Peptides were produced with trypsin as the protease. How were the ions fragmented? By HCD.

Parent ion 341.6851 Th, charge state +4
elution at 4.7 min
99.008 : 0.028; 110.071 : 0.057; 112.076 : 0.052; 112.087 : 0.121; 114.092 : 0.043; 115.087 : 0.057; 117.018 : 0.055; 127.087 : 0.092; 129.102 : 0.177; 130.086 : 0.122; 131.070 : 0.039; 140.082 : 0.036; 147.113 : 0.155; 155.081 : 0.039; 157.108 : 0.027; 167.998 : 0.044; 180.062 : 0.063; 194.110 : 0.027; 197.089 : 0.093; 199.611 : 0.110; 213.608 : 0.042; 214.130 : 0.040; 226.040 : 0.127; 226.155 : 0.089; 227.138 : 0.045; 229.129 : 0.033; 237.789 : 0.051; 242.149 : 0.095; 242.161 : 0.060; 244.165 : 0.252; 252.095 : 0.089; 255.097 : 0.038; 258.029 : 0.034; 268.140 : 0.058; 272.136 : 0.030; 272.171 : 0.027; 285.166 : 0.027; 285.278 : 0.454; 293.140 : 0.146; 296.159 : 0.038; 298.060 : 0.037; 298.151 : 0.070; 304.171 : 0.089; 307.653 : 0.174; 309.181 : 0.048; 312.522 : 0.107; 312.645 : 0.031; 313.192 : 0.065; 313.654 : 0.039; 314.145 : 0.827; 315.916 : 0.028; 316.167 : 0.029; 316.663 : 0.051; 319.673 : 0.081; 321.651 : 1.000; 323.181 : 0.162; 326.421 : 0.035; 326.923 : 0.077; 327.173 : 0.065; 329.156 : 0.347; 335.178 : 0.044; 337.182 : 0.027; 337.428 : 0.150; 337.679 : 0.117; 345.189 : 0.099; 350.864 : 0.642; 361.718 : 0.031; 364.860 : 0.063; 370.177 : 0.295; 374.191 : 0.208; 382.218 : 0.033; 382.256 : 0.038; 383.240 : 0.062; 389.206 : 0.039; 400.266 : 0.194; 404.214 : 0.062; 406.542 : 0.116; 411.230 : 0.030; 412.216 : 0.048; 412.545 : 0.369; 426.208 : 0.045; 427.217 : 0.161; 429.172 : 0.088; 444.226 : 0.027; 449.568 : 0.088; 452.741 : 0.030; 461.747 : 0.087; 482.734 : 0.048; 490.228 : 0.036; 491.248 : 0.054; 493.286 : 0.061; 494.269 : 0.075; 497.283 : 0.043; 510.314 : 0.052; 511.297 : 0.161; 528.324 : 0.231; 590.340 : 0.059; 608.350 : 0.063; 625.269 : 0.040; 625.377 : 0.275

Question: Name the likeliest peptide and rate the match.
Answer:
1) (ac)-RDDRGPPQRPK	99%

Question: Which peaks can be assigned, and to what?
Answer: 112.087 imm. R-17, 127.087 int(GP-28), 129.102 y(1)-18, 130.086 y(1)-17, 147.113 y(1), 155.081 int(GP), 214.130 int(RG), 226.155 y(2)-18, 227.138 y(2)-17, 244.165 y(2), 272.136 int(DR), 285.166 int(QR), 293.140 b(4)^2+, 312.522 y(8)^3+, 312.645 b(5)-18^2+, 313.192 y(5)^2+, 314.145 b(2), 321.651 b(5)^2+, 329.156 int(DRG), 337.182 p-18^4+, 337.428 p-17^4+, 337.679 p-17^4+ 13C, 350.864 y(9)^3+, 361.718 y(6)^2+, 370.177 b(6)^2+, 374.191 b(9)^3+, 382.218 int(PQR), 382.256 y(3)-18, 383.240 y(3)-17, 389.206 y(10)^3+, 400.266 y(3), 406.542 b(10)^3+, 426.208 int(DRGP), 429.172 b(3), 482.734 b(8)^2+, 510.314 y(4)-18, 511.297 y(4)-17, 528.324 y(4), 608.350 y(5)-17, 625.269 b(5)-17, 625.377 y(5)

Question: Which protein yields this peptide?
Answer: Eukaryotic translation initiation factor 4B (EIF4B, P23588), residues 323 to 333.

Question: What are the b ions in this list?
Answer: b2, b3, b4, b5, b6, b8, b9 and b10.

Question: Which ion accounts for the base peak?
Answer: What appears at m/z 321.651 is b(5)^2+, namely the first 5 residues (RDDRG), charge 2+.